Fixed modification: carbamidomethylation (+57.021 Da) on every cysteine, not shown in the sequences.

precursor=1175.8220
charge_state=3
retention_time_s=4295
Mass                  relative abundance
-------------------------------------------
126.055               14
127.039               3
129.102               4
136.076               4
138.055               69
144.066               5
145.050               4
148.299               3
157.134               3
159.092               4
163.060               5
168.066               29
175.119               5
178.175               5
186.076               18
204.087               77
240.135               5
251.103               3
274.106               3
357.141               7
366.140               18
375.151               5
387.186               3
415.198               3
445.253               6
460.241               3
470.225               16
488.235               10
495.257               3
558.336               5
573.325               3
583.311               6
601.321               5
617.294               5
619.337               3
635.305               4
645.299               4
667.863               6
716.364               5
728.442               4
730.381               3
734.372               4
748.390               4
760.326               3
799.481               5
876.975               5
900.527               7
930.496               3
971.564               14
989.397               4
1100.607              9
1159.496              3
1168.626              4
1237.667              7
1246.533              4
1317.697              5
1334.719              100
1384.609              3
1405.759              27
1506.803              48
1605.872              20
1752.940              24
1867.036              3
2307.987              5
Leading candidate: no peptide assigned
Observed mass: 3524.444 Da

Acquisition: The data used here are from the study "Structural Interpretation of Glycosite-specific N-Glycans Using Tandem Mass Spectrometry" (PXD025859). The sample: organism: Mus musculus; material: brain; treatment: hexosaminidase. The digesting enzyme was trypsin. Peptides were fragmented with HCD and the spectra were recorded on Orbitrap Fusion Lumos.